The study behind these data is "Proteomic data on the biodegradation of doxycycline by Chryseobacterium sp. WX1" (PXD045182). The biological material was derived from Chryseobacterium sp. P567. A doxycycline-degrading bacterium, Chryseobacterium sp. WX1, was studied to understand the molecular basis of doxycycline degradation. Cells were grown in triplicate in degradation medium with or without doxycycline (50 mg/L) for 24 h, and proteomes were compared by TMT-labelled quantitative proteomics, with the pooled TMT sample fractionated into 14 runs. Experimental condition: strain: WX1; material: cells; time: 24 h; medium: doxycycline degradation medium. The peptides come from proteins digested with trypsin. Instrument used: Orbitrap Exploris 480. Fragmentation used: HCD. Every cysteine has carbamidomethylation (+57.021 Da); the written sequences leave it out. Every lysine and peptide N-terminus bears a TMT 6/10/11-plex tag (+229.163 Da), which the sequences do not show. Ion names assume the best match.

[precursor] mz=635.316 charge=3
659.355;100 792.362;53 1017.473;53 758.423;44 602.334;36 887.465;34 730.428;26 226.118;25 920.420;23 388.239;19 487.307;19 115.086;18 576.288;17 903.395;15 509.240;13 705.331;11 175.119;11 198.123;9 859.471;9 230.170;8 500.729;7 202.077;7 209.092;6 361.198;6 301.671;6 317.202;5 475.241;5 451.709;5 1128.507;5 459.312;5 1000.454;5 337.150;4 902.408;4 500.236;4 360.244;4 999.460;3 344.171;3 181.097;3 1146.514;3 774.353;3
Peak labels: 175.119 y1+, 361.198 y2+, 475.241 y3+, 576.288 y4+, 705.331 y5+, 792.362 y6+, 920.420 y7+, 1017.473 y8+, 509.240 y8++, 1146.514 y9+, 317.202 b1+, 388.239 b2+, 487.307 b3+, 602.334 b4+, 659.355 b5+, 758.423 b6+, 887.465 b7+, 344.171 y2-NH3+, 774.353 y6-H2O+, 902.408 y7-H2O+, 903.395 y7-NH3+, 451.709 y7-H2O++, 999.460 y8-H2O+, 1000.454 y8-NH3+, 500.236 y8-H2O++, 500.729 y8-NH3++, 1128.507 y9-H2O+, 360.244 a2+, 459.312 a3+, 730.428 a6+, 859.471 a7+, 198.123 internal PQ-CO, 226.118 internal PQ, 230.170 intact tag
Likeliest peptide: SAVDGVEPQSETNWR
Reliability: confident, 99%
Other possibilities: none found
Modified residues: only the fixed ones; Theoretical neutral mass: 1902.9275 Da; Matched intensity: 93%; Cleavages seen: 14 of 14; Precursor neutral mass: 1902.926 Da; Peptide ends: one end was not made by the enzyme; Order not shown by the fragments: none